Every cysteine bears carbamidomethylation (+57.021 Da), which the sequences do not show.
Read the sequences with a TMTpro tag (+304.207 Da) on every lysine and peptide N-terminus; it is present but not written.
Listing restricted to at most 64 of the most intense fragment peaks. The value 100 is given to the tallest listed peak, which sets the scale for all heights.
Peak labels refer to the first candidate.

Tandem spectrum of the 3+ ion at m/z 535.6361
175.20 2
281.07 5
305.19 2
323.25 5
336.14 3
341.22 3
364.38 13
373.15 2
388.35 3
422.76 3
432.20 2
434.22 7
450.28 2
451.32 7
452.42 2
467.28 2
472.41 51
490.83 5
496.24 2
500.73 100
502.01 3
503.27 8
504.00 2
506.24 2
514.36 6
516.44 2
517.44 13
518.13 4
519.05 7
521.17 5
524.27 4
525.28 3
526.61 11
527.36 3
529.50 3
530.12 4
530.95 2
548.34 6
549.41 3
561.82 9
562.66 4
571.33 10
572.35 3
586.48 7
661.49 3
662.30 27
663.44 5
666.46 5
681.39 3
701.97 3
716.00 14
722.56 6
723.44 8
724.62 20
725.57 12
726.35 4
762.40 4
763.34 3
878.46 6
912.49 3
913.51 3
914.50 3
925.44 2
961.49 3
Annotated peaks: y1 175.20 | y6²⁺ 364.38 | b1 434.22 | y8²⁺ 472.41 | y5 571.33 | y5 M+1 572.35 | y10²⁺ 586.48 | b3 662.30 | b3 M+1 663.44 | b9²⁺ 666.46 | b10²⁺ 716.00 | b5 878.46
Candidate: ELDTDRPSLVR
Confidence: 99%
PTMs: only the fixed ones
Molecular formula: C62[13C]7H118N18[15N]2O23
Error: +0.7 ppm
Intensity explained: 31%
Source protein: Eukaryotic translation initiation factor 4E transporter (EIF4ENIF1, Q9NRA8)
Protein positions: 86-96
Taxon: Homo sapiens
Observed mass: 1603.886 Da

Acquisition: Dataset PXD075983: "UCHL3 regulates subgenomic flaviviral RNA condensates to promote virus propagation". The sample was sourced from Homo sapiens. Biotin-labelled proteins captured on streptavidin magnetic beads, eluted by boiling, digested, TMT labelled, peptides fractionated; LC-MS/MS on Q Exactive Orbitrap. Protease for the digest: trypsin. How were the spectra acquired? On Q Exactive HF, using CID. Fragment tolerance: 0.5 m/z.